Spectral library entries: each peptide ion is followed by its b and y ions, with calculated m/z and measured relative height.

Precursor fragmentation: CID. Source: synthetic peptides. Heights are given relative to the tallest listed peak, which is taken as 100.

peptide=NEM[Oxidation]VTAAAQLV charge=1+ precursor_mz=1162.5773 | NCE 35
391.128 [1] <b3>
430.266 [1] <y4>
490.197 [2] <b4>
501.303 [1] <y5>
572.340 [2] <y6>
662.281 [4] <b6>
673.388 [2] <y7>
733.319 [11] <b7>
772.456 [2] <y8>
804.356 [15] <b8>
919.492 [1] <y9>
932.414 [20] <b9>
1045.498 [100] <b10>
1048.534 [1] <y10>

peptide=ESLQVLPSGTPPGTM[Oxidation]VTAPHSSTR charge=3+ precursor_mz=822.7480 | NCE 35
276.167 [1] <y2>
294.148 [4] <y5 2+>
330.166 [4] <b3>
363.199 [2] <y3>
378.193 [1] <y7 2+>
450.231 [3] <y4>
458.225 [8] <b4>
478.251 [1] <y9 2+>
551.769 [1] <y10 2+>
557.293 [26] <b5>
587.290 [1] <y5>
630.804 [2] <y12 2+>
670.377 [100] <b6>
684.342 [8] <y6>
727.856 [74] <y14 2+>
755.379 [6] <y7>
767.430 [4] <b7>
806.891 [14] <y16 2+>
850.407 [12] <y17 2+>
854.462 [4] <b8>
856.427 [4] <y8>
911.483 [4] <b9>
1012.531 [12] <b10>
1069.039 [5] <y21 2+>
1096.039 [2] <b22 2+>
1102.531 [2] <y10>
1146.562 [1] <b23 2+>
1206.636 [1] <b12>
1260.600 [1] <y12>
1357.653 [1] <y13>
1454.706 [1] <y14>
1610.809 [1] <b16>
1612.775 [1] <y16>

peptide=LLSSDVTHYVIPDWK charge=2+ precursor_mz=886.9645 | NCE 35
314.207 [1] <b3>
333.192 [41] <y2>
401.239 [1] <b4>
427.224 [1] <b8 2+>
448.219 [3] <y3>
516.266 [1] <b5>
529.277 [1] <y8 2+>
545.272 [81] <y4>
558.290 [1] <b10 2+>
614.832 [2] <b11 2+>
615.335 [2] <b6>
629.335 [1] <y10 2+>
658.356 [18] <y5>
716.383 [2] <b7>
730.364 [3] <y12 2+>
757.424 [8] <y6>
773.880 [9] <y13 2+>
813.912 [3] <b14 2+>
830.422 [4] <y14 2+>
853.441 [10] <b8>
920.488 [12] <y7>
1016.505 [14] <b9>
1057.547 [10] <y8>
1115.573 [30] <b10>
1158.594 [15] <y9>
1228.657 [100] <b11>
1257.663 [5] <y10>
1325.710 [1] <b12>
1372.690 [1] <y11>
1440.737 [42] <b13>
1459.722 [1] <y12>
1546.754 [4] <y13>
1626.816 [3] <b14>

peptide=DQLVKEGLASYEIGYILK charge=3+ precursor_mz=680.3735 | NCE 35
244.093 [14] <b2>
260.197 [8] <y2>
297.186 [1] <y5 2+>
353.729 [1] <y6 2+>
357.177 [14] <b3>
357.195 [14] <b6 2+>
373.281 [11] <y3>
418.250 [1] <y7 2+>
442.248 [1] <b8 2+>
456.245 [19] <b4>
477.766 [9] <b9 2+>
499.781 [16] <y8 2+>
521.282 [9] <b10 2+>
536.344 [50] <y4>
543.297 [13] <y9 2+>
578.816 [8] <y10 2+>
584.340 [3] <b5>
593.366 [100] <y5>
602.814 [11] <b11 2+>
635.358 [3] <y11 2+>
663.869 [2] <y12 2+>
667.335 [55] <b12 2+>
706.450 [65] <y6>
713.383 [3] <b6>
723.877 [24] <b13 2+>
752.388 [50] <b14 2+>
770.404 [3] <b7>
792.438 [27] <y14 2+>
833.920 [25] <b15 2+>
835.492 [72] <y7>
841.972 [41] <y15 2+>
883.488 [14] <b8>
890.462 [38] <b16 2+>
898.514 [63] <y16 2+>
947.004 [48] <b17 2+>
954.525 [21] <b9>
998.556 [22] <y8>
1041.557 [12] <b10>
1085.588 [19] <y9>
1156.625 [4] <y10>
1204.621 [2] <b11>
1326.730 [1] <y12>
1333.663 [3] <b12>
1446.747 [1] <b13>
1455.773 [1] <y13>
1503.769 [1] <b14>
1666.832 [1] <b15>